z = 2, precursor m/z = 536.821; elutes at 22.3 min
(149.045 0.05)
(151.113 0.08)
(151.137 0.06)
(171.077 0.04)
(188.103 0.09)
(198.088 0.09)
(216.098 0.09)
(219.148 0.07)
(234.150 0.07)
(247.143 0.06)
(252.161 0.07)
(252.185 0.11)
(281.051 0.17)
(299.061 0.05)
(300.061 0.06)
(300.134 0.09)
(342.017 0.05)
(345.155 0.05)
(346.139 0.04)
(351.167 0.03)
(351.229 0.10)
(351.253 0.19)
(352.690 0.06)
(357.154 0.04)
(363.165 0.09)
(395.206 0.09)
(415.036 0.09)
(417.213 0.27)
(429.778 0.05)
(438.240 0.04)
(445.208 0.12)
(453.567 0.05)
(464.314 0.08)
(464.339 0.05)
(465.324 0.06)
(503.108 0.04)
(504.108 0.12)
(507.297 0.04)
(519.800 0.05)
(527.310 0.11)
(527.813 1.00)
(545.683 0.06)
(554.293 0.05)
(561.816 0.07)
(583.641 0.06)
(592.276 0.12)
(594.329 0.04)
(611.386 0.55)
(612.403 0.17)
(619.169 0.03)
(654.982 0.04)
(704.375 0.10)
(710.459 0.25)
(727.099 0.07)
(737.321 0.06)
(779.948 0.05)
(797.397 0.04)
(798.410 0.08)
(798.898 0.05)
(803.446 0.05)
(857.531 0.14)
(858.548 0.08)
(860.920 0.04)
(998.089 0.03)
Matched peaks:
151.137 → y(1) +K(+4)
252.185 → y(2) +T
351.253 → y(3) +V
464.339 → y(4) +I
857.531 → y(7) +FVF
216.098 → b(2) +QS
363.165 → b(3) +F
198.088 → b(2)-H2O
345.155 → b(3)-H2O
346.139 → b(3)-NH3
445.208 → b(4)-NH3
592.276 → b(5)-NH3
704.375 → b(6)-H2O
803.446 → b(7)-H2O
188.103 → a(2)
527.813 → precursor-H2O^2
507.297 → internal-FVFI
Possible sequences: {"QSFVFIVTK(+4)": 0.99}
Modifications: a SILAC label on K9; Elemental formula: C52H77[2H]4N11O13; Share of listed intensity explained: 38%; Backbone bonds with an ion: 6 of 8; From protein: Phosphopantothenate--cysteine ligase (PPCS, Q9HAB8); Location: 264-272

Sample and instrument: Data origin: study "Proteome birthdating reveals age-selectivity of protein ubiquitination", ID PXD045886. Sample organism: Homo sapiens. Conditions of this sample: treatment: vehicle (DMSO). For digestion, trypsin was used. Mass spectrometer: Orbitrap Fusion Lumos. Fragmentation method: HCD.